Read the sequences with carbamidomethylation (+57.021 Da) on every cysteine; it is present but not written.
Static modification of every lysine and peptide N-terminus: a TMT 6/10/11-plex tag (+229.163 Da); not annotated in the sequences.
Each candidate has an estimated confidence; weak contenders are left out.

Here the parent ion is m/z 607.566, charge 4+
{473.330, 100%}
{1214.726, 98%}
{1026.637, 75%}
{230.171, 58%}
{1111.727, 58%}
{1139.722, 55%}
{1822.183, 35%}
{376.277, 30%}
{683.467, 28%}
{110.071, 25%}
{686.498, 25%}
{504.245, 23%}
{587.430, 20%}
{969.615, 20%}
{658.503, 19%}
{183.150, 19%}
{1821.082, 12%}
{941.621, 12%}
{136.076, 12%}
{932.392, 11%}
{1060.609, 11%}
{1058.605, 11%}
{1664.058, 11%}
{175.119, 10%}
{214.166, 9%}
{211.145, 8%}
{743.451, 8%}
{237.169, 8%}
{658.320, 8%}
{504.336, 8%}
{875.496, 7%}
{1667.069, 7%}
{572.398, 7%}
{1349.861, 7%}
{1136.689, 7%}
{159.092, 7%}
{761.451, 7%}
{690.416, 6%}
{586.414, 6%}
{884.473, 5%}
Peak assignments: y1 +K (376.28), y2 +Q (504.34), y3 +W (690.42), y4 +A (761.45), y5 +N (875.50), b3 +CGG (504.25), b5 +PG (658.32), b8 +CGG (932.39), Imm-H (110.07), Imm-W (159.09), tag ion (230.17)
Interpretation: CGGPGCGGLVTVAHNAWQK
Confidence: fairly confident, 90%
Competing matches: -
Elemental formula: C99[13C]8H169N29[15N]2O29S2
Calculated monoisotopic mass: 2426.2353 Da
Intensity explained: 21%
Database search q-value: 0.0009
Organism: Homo sapiens
Residues whose order the peaks leave open: C1-G3, P4-G5, C6-G8, L9-H14

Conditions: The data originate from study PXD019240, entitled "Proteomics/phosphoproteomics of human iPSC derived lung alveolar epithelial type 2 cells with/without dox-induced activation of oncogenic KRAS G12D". The sample analysed here came from Homo sapiens. Sample details: strain: iPSC line with NKX2-1 GFP and SFTPC tdTomato reporters; material: iPSC-derived alveolar epithelial type 2 cells; genotype: doxycycline-inducible KRAS G12D in AAVS1; extract: whole proteome; tmt mix: doxycycline vs vehicle. Digestion of the proteins employed trypsin. MS used: Q Exactive HF-X. The peak lists were processed by MaxQuant, which moves fragments of known charge to their 1+ m/z.